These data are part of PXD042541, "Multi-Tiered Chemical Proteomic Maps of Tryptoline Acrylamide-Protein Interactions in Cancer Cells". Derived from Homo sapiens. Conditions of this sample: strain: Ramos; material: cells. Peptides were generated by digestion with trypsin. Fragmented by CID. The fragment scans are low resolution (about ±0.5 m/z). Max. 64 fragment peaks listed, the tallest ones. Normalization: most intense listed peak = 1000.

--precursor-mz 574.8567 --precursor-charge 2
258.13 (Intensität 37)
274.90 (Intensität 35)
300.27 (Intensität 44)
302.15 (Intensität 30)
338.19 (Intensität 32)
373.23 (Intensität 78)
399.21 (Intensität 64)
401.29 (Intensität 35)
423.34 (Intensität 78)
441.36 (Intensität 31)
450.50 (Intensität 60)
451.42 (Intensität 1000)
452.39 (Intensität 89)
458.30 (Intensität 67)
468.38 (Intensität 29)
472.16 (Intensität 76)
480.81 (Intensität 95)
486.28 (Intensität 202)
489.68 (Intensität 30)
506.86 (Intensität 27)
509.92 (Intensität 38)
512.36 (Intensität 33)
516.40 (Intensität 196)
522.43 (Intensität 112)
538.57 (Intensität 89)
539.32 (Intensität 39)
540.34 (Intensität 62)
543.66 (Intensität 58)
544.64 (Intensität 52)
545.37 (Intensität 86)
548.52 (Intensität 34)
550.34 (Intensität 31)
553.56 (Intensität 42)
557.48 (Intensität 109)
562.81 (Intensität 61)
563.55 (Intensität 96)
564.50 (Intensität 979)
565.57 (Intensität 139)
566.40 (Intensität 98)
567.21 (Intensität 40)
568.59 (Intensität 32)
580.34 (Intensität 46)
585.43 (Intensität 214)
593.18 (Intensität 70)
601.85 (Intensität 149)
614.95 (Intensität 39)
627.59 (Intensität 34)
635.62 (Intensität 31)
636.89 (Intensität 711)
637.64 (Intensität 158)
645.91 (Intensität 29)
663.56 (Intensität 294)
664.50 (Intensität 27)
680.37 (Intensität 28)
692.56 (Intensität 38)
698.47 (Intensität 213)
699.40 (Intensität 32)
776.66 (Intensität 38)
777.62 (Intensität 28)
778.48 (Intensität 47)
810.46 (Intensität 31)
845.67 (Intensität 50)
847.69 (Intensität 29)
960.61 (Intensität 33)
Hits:
1. WDALVIK[+304.2071] (95%)
Precursor error: +5.4 ppm; Protein match: StAR-related lipid transfer protein 7, mitochondrial (STARD7, Q9NQZ5)
Ions assigned: 302.15 = b(2), 373.23 = b(3), 451.42 = y(1), 452.39 = y(1) isotope, 458.30 = a(4), 468.38 = b(4)-H2O, 486.28 = b(4), 564.50 = y(2), 565.57 = y(2) isotope, 585.43 = b(5), 663.56 = y(3), 664.50 = y(3) isotope, 680.37 = b(6)-H2O, 698.47 = b(6), 699.40 = b(6) isotope, 776.66 = y(4), 847.69 = y(5)